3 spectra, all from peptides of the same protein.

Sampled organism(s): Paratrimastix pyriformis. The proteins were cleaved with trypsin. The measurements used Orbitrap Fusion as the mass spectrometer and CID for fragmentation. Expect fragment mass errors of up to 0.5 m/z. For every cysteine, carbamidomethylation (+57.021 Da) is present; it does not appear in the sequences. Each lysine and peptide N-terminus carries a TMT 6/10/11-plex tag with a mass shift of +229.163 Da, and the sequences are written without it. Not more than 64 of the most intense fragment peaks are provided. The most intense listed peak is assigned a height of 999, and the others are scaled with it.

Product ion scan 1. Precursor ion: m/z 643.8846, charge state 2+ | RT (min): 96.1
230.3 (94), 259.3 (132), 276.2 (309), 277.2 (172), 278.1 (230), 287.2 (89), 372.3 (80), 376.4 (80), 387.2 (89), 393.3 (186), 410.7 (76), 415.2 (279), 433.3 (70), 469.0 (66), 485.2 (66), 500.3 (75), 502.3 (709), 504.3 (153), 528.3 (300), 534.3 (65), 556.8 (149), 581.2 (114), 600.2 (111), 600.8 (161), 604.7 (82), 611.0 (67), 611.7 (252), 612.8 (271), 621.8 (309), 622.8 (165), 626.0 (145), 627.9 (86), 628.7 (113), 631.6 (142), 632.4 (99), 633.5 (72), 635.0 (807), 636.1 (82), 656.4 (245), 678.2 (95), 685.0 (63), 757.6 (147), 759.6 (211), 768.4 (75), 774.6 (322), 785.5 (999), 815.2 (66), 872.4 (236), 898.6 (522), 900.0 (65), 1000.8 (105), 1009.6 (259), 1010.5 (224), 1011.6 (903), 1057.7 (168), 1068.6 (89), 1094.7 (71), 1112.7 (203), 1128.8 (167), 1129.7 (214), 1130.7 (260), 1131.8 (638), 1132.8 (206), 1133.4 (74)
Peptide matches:
1) GQLQELLTR	99%
Ions assigned:
230.3 94 none
259.3 132 a(1)
276.2 309 y(2)
277.2 172 none
278.1 230 none
287.2 89 b(1)
372.3 80 none
376.4 80 none
387.2 89 a(2)
393.3 186 none
410.7 76 none
415.2 279 b(2)
433.3 70 none
469.0 66 none
485.2 66 y(4)-NH3
500.3 75 a(3)
502.3 709 y(4)
504.3 153 none
528.3 300 b(3)
534.3 65 none
556.8 149 none
581.2 114 none
600.2 111 none
600.8 161 none
604.7 82 none
611.0 67 none
611.7 252 none
612.8 271 none
621.8 309 none
622.8 165 none
626.0 145 none
627.9 86 none
628.7 113 none
631.6 142 none
632.4 99 none
633.5 72 none
635.0 807 precursor-H2O++
636.1 82 none
656.4 245 b(4)
678.2 95 none
685.0 63 none
757.6 147 none
759.6 211 y(6)
768.4 75 b(5)-NH3
774.6 322 none
785.5 999 b(5)
815.2 66 none
872.4 236 y(7)
898.6 522 b(6)
900.0 65 none
1000.8 105 none
1009.6 259 none
1010.5 224 none
1011.6 903 b(7)
1057.7 168 none
1068.6 89 none
1094.7 71 b(8)-H2O
1112.7 203 b(8)
1128.8 167 none
1129.7 214 none
1130.7 260 none
1131.8 638 none
1132.8 206 none
1133.4 74 none

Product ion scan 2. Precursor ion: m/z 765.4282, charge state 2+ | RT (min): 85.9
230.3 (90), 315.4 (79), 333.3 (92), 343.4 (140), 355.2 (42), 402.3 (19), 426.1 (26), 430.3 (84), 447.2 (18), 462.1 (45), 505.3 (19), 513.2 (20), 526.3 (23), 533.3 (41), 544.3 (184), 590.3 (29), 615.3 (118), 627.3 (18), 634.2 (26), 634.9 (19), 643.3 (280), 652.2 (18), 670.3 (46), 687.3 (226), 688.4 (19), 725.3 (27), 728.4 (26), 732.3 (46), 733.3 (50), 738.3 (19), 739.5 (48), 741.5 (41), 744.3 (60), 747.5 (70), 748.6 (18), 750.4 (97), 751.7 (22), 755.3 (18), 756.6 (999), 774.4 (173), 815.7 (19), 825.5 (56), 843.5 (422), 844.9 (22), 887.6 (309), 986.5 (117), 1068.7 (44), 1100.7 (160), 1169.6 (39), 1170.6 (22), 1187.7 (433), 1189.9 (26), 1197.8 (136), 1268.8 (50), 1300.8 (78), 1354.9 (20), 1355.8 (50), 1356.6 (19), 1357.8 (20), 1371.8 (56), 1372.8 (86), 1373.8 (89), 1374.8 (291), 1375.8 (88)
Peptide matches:
1) LSNVLSPQEASR	99%
Ions assigned:
230.3 90 none
315.4 79 none
333.3 92 y(3)
343.4 140 b(1)
355.2 42 none
402.3 19 none
426.1 26 none
430.3 84 b(2)
447.2 18 none
462.1 45 y(4)
505.3 19 none
513.2 20 none
526.3 23 b(3)-H2O
533.3 41 none
544.3 184 b(3)
590.3 29 y(5)
615.3 118 a(4)
627.3 18 none
634.2 26 none
634.9 19 none
643.3 280 b(4)
652.2 18 none
670.3 46 y(6)-NH3
687.3 226 y(6)
688.4 19 y(6) M+1
725.3 27 none
728.4 26 a(5)
732.3 46 none
733.3 50 none
738.3 19 none
739.5 48 b(5)-NH3
741.5 41 none
744.3 60 none
747.5 70 none
748.6 18 none
750.4 97 none
751.7 22 none
755.3 18 none
756.6 999 none
774.4 173 y(7)
815.7 19 none
825.5 56 b(6)-H2O
843.5 422 b(6)
844.9 22 none
887.6 309 y(8)
986.5 117 y(9)
1068.7 44 b(8)
1100.7 160 y(10)
1169.6 39 none
1170.6 22 none
1187.7 433 y(11)
1189.9 26 none
1197.8 136 b(9)
1268.8 50 b(10)
1300.8 78 none
1354.9 20 none
1355.8 50 b(11)
1356.6 19 none
1357.8 20 none
1371.8 56 none
1372.8 86 none
1373.8 89 none
1374.8 291 none
1375.8 88 none

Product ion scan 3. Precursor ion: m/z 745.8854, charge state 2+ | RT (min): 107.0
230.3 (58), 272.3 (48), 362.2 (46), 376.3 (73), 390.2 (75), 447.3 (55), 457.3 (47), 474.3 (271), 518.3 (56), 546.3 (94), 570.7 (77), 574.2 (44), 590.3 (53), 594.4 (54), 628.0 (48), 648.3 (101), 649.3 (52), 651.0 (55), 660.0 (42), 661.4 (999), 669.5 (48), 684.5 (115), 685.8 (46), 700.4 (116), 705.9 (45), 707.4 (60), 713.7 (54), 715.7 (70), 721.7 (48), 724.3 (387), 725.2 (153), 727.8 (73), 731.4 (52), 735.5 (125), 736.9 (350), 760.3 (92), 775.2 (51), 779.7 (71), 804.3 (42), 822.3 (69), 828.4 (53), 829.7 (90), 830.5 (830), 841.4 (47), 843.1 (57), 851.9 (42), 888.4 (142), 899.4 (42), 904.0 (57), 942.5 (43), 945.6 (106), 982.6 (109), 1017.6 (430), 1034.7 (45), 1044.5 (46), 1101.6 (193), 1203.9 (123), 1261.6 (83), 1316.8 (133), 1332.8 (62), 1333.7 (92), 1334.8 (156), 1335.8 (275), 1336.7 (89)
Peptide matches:
1) CGVDVQEWIR	99%
Ions assigned:
230.3 58 none
272.3 48 none
362.2 46 a(1)
376.3 73 none
390.2 75 b(1)
447.3 55 b(2)
457.3 47 y(3)-NH3
474.3 271 y(3)
518.3 56 a(3)
546.3 94 b(3)
570.7 77 none
574.2 44 none
590.3 53 none
594.4 54 none
628.0 48 none
648.3 101 none
649.3 52 none
651.0 55 none
660.0 42 none
661.4 999 b(4)
669.5 48 none
684.5 115 none
685.8 46 none
700.4 116 none
705.9 45 none
707.4 60 none
713.7 54 none
715.7 70 none
721.7 48 none
724.3 387 none
725.2 153 none
727.8 73 none
731.4 52 y(5)
735.5 125 none
736.9 350 precursor-H2O++
760.3 92 b(5)
775.2 51 none
779.7 71 none
804.3 42 none
822.3 69 none
828.4 53 none
829.7 90 none
830.5 830 y(6)
841.4 47 none
843.1 57 none
851.9 42 none
888.4 142 b(6)
899.4 42 none
904.0 57 none
942.5 43 none
945.6 106 y(7)
982.6 109 none
1017.6 430 b(7)
1034.7 45 none
1044.5 46 none
1101.6 193 y(9)
1203.9 123 b(8)
1261.6 83 none
1316.8 133 b(9)
1332.8 62 none
1333.7 92 none
1334.8 156 none
1335.8 275 none
1336.7 89 none

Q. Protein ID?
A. E3 ubiquitin-protein ligase (PAPYR_5673, A0ABQ8UGX6).